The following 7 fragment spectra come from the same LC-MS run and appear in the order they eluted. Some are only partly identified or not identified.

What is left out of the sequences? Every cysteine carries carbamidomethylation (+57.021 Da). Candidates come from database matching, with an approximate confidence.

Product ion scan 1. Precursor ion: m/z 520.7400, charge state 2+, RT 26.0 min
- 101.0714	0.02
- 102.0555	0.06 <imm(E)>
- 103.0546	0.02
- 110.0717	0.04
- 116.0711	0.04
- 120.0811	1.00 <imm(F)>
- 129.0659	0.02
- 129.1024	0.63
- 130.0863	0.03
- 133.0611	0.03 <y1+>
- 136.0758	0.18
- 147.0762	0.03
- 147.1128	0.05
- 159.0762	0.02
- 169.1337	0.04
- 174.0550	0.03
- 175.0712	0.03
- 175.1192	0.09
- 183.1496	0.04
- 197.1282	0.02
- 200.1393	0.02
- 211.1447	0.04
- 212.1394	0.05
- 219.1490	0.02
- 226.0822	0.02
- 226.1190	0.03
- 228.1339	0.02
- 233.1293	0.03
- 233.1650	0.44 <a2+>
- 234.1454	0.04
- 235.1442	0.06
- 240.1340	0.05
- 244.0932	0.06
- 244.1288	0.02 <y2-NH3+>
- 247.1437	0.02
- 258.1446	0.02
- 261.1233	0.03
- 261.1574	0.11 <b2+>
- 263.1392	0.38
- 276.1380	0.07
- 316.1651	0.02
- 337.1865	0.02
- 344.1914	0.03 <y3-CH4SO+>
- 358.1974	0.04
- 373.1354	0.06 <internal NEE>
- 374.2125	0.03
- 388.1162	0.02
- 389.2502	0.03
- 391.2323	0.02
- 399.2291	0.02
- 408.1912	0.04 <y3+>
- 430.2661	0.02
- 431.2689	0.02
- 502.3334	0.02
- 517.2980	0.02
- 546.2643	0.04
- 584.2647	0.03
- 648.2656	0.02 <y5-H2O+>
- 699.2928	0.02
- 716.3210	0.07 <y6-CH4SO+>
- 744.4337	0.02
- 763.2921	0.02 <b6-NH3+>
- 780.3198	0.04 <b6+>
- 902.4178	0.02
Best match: FLNEEM(ox)KN, uncertain, 40%

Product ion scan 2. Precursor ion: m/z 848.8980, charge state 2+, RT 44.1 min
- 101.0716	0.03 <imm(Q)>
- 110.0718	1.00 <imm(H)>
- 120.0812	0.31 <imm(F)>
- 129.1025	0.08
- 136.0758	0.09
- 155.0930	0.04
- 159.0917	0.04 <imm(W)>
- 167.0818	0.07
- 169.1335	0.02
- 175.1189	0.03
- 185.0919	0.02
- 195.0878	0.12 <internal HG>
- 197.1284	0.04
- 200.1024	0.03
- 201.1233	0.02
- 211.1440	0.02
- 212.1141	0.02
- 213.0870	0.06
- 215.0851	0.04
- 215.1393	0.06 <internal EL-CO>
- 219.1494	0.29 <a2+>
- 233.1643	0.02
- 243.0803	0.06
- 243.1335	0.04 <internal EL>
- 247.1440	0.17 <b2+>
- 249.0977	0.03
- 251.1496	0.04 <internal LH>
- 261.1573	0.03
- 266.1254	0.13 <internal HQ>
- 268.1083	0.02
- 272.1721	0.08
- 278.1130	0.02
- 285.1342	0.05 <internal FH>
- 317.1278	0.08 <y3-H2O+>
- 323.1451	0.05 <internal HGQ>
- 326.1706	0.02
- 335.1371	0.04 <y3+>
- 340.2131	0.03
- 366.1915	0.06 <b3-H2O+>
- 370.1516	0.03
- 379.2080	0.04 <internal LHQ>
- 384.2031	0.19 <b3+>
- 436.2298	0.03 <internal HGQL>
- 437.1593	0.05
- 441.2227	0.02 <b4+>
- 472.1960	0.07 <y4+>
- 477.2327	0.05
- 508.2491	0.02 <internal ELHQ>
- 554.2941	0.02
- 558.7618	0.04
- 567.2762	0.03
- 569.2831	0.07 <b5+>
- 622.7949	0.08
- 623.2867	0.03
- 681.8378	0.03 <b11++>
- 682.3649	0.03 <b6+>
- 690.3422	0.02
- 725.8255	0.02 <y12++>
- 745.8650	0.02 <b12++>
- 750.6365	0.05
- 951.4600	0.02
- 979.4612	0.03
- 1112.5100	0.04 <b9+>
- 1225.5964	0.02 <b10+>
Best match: VFHGQLWDELHQMG, secure, 99%
Modifications: none
Precursor mass error: -0.8 ppm
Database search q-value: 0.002

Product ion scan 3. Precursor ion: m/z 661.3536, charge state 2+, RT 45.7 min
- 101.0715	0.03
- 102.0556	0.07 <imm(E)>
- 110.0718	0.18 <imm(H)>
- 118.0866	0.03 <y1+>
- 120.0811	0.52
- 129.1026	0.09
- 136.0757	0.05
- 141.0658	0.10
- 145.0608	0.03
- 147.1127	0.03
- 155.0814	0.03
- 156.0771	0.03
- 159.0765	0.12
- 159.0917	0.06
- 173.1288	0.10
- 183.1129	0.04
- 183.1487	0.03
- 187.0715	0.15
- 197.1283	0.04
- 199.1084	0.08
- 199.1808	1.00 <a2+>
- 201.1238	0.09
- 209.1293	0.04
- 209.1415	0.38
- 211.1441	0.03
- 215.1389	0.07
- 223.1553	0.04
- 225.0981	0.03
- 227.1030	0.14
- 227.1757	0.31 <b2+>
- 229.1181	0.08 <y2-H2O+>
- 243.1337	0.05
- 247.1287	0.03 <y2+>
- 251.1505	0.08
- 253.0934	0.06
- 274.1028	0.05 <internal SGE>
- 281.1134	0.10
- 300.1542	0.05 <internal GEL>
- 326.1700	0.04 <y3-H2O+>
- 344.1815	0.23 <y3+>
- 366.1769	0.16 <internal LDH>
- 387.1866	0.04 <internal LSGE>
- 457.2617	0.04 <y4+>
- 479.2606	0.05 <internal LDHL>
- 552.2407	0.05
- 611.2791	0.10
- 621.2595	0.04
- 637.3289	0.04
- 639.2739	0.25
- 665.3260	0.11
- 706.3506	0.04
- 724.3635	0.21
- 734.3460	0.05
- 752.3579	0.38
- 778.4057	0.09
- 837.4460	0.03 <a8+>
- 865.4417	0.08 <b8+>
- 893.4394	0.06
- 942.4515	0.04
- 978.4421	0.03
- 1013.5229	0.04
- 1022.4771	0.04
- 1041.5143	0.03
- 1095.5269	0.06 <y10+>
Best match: ILSGELDHLPEV, favoured, 70%

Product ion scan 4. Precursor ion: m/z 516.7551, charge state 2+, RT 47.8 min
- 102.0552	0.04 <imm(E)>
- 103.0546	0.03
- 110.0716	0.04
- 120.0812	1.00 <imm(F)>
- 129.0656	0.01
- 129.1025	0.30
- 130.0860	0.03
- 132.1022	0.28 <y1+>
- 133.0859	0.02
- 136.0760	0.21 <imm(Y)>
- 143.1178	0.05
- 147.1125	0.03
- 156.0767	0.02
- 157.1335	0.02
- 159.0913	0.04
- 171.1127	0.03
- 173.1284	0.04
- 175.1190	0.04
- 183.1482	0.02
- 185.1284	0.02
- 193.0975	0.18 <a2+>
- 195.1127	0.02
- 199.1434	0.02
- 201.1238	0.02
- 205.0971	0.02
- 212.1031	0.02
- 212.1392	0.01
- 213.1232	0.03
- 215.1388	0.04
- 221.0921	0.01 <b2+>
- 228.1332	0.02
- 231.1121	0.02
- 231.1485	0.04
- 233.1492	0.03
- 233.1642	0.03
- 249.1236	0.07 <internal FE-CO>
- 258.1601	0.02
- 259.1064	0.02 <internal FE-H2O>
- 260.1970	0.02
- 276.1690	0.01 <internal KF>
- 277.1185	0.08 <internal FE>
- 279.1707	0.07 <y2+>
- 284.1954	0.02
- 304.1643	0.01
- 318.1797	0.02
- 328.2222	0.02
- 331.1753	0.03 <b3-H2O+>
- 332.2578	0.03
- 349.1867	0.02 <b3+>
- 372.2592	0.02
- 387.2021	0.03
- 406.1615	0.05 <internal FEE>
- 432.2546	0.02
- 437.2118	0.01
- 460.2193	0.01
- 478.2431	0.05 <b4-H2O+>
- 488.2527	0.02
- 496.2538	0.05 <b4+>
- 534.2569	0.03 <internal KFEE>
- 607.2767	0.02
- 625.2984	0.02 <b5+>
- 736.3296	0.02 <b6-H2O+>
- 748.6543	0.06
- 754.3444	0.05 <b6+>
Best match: GYKFEEFL, secure, 99%
Modifications: none
Precursor mass error: -0.7 ppm
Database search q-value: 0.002

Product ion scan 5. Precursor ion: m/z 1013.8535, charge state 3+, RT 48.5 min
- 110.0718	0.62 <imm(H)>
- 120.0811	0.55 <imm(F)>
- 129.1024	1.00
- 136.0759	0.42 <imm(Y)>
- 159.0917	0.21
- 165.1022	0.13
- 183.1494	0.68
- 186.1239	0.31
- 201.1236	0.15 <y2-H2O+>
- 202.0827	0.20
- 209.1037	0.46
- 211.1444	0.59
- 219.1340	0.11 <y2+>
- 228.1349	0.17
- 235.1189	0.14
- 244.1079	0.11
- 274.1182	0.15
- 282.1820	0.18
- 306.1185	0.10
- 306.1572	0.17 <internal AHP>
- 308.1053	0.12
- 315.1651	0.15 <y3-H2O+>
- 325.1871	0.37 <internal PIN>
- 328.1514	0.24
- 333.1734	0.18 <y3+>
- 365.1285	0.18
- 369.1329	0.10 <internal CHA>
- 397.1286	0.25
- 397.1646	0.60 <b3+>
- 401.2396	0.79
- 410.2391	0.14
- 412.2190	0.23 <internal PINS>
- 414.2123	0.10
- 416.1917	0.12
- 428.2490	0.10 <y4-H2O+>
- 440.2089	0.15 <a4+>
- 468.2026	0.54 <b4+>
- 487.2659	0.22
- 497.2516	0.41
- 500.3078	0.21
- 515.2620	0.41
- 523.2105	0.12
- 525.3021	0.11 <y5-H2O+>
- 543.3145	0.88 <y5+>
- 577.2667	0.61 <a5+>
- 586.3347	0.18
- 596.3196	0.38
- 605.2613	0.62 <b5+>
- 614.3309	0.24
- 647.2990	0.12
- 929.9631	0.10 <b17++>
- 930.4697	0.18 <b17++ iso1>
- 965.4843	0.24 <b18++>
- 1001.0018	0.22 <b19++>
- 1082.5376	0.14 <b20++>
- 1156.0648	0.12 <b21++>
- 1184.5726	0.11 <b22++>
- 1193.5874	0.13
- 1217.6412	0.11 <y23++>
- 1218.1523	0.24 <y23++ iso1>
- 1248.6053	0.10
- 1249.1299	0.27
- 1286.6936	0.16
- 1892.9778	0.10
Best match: VCHAHPTVSESLREAALAAYFGKPINSI picked at isotope +1, probable, 90%
Modifications: only the fixed ones
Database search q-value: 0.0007

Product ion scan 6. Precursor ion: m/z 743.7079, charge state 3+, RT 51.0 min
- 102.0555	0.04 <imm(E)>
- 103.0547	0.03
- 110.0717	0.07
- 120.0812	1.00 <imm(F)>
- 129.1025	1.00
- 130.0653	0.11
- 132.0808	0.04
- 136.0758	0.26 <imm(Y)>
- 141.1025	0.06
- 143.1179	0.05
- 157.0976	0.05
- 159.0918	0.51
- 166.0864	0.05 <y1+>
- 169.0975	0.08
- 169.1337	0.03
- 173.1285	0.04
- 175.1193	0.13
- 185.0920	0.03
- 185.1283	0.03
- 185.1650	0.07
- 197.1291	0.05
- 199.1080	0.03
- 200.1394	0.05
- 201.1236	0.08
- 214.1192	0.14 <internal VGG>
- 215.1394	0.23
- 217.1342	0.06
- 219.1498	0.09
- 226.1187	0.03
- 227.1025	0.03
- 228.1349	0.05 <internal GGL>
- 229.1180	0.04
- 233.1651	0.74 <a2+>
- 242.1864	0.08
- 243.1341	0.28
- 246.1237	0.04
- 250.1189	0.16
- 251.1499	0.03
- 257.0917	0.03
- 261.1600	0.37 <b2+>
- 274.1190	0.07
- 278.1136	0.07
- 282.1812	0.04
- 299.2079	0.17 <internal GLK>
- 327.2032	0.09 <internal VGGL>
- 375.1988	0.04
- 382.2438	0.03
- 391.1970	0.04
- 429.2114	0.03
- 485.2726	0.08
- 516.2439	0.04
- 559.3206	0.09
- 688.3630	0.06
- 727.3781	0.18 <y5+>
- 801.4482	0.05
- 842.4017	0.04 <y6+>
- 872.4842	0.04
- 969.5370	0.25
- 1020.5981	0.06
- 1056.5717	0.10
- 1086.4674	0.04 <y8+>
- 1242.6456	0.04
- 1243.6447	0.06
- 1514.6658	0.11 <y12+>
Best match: LFVGGLKPETTEDDLREYF, favoured, 75%

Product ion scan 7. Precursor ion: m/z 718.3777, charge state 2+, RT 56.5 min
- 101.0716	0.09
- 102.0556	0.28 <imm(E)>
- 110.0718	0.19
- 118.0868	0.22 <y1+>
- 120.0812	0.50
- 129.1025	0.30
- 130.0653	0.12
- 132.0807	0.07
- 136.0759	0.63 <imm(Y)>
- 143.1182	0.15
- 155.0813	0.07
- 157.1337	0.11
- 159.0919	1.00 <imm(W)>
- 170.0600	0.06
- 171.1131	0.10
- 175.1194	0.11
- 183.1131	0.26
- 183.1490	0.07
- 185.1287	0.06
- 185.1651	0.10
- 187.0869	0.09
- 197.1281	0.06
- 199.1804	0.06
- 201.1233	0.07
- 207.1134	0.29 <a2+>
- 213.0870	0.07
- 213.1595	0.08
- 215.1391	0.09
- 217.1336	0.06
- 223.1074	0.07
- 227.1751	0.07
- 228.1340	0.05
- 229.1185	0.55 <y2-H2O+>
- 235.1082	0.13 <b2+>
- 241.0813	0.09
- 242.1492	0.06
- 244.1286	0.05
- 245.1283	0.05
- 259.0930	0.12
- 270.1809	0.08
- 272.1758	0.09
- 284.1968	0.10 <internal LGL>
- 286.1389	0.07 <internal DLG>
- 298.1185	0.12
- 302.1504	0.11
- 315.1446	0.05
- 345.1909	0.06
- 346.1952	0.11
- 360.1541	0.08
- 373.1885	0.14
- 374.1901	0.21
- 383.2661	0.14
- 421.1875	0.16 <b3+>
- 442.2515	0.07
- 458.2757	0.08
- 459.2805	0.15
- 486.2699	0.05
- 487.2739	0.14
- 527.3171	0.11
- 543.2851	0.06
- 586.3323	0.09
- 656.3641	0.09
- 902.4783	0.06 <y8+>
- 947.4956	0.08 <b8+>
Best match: YAWLKDLGLEEV, uncertain, 60%

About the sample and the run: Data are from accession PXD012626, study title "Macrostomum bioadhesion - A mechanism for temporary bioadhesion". organism=Macrostomum lignano. The study identifies the proteins behind temporary adhesion in the flatworm Macrostomum lignano. Adhesive footprints from intact and tail-amputated worms, deglycosylated tail tissue, and lectin PNA pull-downs with blocked-lectin controls were analysed by LC-MS/MS after digestion with different proteases. Recorded for this sample: strain: DV1. Digestion of the proteins employed trypsin. The spectra come from Q Exactive, and fragmentation was by HCD.